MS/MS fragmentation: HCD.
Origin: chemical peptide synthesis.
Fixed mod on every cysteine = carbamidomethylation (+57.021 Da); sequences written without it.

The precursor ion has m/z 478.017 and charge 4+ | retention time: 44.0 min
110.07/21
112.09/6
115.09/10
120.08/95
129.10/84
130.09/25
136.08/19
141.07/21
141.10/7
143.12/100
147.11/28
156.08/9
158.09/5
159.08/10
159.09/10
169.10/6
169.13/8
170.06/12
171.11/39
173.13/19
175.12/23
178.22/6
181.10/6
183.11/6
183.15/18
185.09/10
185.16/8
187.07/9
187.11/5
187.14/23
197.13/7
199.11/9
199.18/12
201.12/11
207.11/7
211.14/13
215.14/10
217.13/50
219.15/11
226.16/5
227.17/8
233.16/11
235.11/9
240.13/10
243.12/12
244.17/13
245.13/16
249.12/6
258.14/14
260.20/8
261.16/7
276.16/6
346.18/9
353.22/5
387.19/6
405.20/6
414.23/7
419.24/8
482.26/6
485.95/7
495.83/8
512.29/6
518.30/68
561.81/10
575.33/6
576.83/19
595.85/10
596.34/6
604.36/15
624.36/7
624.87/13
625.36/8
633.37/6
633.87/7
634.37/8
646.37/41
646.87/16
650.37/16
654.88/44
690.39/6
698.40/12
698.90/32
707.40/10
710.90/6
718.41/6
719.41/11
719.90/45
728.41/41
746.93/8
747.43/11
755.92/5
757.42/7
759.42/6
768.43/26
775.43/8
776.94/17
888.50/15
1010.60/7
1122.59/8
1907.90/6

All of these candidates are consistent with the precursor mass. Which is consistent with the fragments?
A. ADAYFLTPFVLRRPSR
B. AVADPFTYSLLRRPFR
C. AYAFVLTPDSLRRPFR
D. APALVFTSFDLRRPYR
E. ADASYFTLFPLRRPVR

Selected: B, AVADPFTYSLLRRPFR. b and y ions matched to peaks: 2 for A, 10 for B, 4 for C, 6 for D and 2 for E.

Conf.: 99%
Assigned peaks:
| m/z | ion |
|---|---|
| 112.09 | imm. R-NH3 |
| 120.08 | imm. F |
| 136.08 | imm. Y |
| 143.12 | a2 |
| 158.09 | y1-NH3 |
| 171.11 | b2 |
| 175.12 | y1 |
| 346.18 | internal PFT |
| 419.24 | y3 |
| 485.95 | y11(3+) |
| 518.30 | y12(3+) |
| 575.33 | y4 |
| 595.85 | y9-NH3(2+) |
| 604.36 | y9(2+) |
| 646.37 | y10-NH3(2+) |
| 654.88 | y10(2+) |
| 719.41 | y11-H2O(2+) |
| 719.90 | y11-NH3(2+) |
| 728.41 | y11(2+) |
| 768.43 | y12-NH3(2+) |
| 776.94 | y12(2+) |